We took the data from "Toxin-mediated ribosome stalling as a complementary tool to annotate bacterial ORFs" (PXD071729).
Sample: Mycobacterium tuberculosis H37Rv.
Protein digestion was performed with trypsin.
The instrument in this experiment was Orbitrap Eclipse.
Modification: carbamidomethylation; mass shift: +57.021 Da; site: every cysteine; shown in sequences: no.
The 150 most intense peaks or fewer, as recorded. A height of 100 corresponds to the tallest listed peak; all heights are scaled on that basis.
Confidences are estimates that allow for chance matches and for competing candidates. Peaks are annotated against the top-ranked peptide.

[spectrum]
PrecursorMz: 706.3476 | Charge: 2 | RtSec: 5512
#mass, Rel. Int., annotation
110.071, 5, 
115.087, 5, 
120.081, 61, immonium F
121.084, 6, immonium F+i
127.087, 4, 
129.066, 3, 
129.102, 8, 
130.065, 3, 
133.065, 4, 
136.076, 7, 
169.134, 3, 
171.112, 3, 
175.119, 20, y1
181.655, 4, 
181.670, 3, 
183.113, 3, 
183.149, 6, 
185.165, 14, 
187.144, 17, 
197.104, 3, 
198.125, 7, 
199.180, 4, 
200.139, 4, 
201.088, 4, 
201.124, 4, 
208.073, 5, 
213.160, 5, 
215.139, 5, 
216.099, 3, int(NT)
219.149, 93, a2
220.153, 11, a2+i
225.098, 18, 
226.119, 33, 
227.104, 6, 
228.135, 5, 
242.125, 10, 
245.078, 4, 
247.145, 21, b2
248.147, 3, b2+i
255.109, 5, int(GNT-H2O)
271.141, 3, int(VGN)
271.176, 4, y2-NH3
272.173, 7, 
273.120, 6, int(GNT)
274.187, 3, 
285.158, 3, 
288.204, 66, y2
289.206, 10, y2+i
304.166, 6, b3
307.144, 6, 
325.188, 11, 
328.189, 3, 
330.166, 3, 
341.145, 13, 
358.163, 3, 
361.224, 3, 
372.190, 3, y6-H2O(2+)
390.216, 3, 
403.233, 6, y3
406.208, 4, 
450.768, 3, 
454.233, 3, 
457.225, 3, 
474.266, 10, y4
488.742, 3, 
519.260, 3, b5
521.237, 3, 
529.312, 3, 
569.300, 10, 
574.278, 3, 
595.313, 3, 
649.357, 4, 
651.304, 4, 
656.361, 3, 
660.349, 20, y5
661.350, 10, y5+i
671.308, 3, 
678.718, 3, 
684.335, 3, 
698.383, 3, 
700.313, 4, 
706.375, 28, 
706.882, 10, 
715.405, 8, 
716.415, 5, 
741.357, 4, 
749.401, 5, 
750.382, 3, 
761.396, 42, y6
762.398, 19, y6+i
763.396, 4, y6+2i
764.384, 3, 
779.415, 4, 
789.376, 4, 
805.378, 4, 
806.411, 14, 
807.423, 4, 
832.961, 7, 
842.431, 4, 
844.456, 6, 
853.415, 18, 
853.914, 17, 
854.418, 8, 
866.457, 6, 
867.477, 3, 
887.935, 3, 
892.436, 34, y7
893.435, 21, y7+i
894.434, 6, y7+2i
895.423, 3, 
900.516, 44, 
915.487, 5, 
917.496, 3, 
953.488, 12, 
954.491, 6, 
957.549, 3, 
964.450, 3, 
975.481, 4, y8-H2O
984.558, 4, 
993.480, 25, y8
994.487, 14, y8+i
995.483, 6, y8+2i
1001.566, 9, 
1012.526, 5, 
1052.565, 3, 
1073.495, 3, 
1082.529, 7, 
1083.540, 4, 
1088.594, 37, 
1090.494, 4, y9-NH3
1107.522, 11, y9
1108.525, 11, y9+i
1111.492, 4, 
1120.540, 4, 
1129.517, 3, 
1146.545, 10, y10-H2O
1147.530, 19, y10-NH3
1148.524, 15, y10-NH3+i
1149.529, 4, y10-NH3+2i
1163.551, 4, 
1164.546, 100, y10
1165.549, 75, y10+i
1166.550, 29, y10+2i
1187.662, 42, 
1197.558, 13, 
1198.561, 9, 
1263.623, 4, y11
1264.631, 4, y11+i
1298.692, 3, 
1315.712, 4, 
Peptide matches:
1) FVGNTMTWADLR picked at isotope +1 (highly likely, 90%)
Mods: none; Elemental formula: C63H95N17O18S; Share of listed intensity explained: 53%; Bond coverage: 11 of 11
Another precursor seems to contribute: TLDESSWFISAR/2 at m/z 706.35, with b2 215.139, b3 330.166, y7 866.457, y8 953.488, y9 1082.529, y10 1197.558